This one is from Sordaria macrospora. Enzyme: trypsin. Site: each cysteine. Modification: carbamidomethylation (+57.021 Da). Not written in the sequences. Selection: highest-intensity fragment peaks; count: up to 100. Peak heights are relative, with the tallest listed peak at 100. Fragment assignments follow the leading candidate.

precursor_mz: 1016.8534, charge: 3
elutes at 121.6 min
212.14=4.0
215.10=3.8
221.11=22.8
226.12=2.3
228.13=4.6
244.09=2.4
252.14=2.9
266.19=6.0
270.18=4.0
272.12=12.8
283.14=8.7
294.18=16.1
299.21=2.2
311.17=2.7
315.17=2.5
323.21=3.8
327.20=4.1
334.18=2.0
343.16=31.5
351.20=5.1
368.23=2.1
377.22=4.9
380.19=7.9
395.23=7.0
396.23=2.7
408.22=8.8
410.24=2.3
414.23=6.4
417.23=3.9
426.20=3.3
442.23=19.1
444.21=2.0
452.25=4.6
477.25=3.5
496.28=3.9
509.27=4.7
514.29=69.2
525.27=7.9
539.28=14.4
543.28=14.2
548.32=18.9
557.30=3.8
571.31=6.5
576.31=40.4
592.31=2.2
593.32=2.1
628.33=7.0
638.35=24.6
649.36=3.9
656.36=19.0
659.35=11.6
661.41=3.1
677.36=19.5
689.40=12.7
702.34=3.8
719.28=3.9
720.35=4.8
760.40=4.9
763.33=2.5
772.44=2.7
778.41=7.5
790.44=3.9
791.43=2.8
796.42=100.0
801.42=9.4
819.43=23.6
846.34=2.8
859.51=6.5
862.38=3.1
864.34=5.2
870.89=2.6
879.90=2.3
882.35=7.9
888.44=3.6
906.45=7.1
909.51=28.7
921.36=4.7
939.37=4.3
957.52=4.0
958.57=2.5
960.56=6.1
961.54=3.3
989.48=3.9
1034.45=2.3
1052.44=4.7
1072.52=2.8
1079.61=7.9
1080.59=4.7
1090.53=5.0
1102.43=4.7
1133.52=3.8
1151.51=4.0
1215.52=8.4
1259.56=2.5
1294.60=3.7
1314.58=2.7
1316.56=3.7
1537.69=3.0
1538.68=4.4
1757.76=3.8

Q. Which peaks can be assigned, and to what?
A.
221.11: y2
417.23: y4
514.29: y5
571.31: y6
628.33: y7
796.42: y9
909.51: y10
1079.61: y12
215.10: b2
272.12: b3
343.16: b4
442.23: b5
543.28: b6
656.36: b7
819.43: b8
906.45: b9
1294.60: b13
1537.69: b15
496.28: y5-H2O
778.41: y9-H2O
525.27: b6-H2O
638.35: b7-H2O
801.42: b8-H2O
888.44: b9-H2O
1090.53: b11-H2O
315.17: a4
414.23: a5
791.43: a8
226.12: int PAG
228.13: int VGA
244.09: int DQ
252.14: int GPP
270.18: int GLV
283.14: int PAGG
294.18: int PPV
327.20: int VGAV
334.18: int YGL
351.20: int GPPV
395.23: int PPVT
477.25: int PAGGPP
1538.68: b15 isotope

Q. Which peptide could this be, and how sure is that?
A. DVGAVTLYSTTGEDQYGLVGILPAGGPPVTT
Estimated confidence: 99%

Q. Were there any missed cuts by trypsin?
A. No, none.

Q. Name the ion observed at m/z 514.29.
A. m/z 514.29 represents y5, namely the last 5 residues (PPVTT), charge 1+.

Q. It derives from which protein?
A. APP protein (app, Q50JB7), residues 116 to 146.